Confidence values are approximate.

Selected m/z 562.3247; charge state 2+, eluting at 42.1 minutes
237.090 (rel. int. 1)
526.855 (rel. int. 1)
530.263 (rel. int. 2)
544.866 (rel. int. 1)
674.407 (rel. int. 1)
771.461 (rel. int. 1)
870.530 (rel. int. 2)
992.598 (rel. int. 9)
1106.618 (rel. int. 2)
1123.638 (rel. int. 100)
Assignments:
  237.09 y2 +SM
  530.26 y5 +PPV
  674.41 b6-NH3
  771.46 b7-NH3
  870.53 b8-NH3
  1123.64 p
ID: LPRRAPPVSM [tentative, 60%]

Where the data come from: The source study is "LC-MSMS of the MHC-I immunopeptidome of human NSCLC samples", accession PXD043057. Species sampled: Homo sapiens. Enzyme field: none; sample not digested. Acquisition was done on orbitrap.